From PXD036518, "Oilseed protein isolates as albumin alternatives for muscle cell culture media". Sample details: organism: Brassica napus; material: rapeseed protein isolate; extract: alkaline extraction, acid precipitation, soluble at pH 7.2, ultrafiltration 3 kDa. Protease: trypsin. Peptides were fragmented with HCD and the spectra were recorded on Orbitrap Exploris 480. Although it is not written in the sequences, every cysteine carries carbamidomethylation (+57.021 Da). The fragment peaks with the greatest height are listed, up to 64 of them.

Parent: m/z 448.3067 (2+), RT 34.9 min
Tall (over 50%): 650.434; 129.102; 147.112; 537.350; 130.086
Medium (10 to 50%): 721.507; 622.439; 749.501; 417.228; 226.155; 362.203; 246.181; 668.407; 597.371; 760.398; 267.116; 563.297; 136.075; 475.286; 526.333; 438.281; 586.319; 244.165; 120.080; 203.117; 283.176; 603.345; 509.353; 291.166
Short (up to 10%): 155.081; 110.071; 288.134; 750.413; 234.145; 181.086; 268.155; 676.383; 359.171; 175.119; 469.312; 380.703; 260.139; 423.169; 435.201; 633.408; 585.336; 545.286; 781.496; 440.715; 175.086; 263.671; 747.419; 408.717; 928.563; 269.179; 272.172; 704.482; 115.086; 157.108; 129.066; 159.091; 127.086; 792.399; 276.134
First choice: RPALVLVK
Probability correct: 90%
Modified residues: none
Monoisotopic mass: 894.6015 Da
Cleavages seen: 4 of 7
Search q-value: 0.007
Measured neutral mass: 894.599 Da
Fragment ions: {"147.11": "y(1)", "246.18": "y(2)", "438.28": "b(4)", "537.35": "b(5)", "269.18": "b(5)^2", "650.43": "b(6)", "749.50": "b(7)", "129.10": "y(1)-H2O", "130.09": "y(1)-NH3", "633.41": "b(6)-NH3", "509.35": "a(5)", "622.44": "a(6)", "721.51": "a(7)"}
Likely also present: KTWFIAAGPKPK (3+, m/z 448.60): y(2) 244.17, y(4) 469.31, y(5) 526.33, b(4) 563.30, y(6) 597.37, y(7) 668.41, b(5) 676.38, b(6) 747.42, y(8) 781.50, y(9) 928.56